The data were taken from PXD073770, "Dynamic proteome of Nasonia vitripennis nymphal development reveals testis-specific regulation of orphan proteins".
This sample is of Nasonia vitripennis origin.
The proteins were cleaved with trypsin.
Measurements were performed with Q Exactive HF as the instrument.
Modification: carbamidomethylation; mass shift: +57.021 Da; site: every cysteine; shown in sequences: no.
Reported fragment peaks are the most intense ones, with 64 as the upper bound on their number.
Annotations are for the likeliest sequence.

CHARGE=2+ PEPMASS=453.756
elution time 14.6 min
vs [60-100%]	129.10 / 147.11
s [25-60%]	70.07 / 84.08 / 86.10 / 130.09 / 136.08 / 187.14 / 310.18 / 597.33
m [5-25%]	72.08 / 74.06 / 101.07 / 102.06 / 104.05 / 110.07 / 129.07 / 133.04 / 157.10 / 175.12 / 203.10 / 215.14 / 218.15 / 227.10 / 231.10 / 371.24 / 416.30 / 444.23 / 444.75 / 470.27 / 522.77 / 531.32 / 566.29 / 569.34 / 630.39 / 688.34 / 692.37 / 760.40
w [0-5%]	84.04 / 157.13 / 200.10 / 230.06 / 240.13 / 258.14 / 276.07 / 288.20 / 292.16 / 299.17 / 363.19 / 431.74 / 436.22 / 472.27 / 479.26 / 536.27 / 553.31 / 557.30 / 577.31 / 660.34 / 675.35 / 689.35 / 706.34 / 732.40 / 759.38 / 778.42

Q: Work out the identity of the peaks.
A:
147.11: y1
310.18: y2
536.27: y4
692.37: y5
215.14: b2
371.24: b3
597.33: b5
299.17: b5++
760.40: b6
129.10: y1-H2O
130.09: y1-NH3
292.16: y2-H2O
675.35: y5-NH3
74.06: a1
187.14: a2
569.34: a5
444.75: precursor-H2O++
227.10: int(PE)
70.07: immonium P
84.04: immonium E-H2O
84.08: immonium K-NH3
86.10: immonium L/I
102.06: immonium E
136.08: immonium Y

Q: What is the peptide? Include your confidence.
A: TIRPEYK
How sure: strong

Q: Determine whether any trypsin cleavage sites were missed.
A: Zero missed sites.

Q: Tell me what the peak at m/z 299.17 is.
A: Identity of m/z 299.17: b5++ - the first 5 residues (TIRPE), charge 2+.

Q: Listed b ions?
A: b2, b3, b5 and b6.

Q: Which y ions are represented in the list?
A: y1, y2, y4 and y5.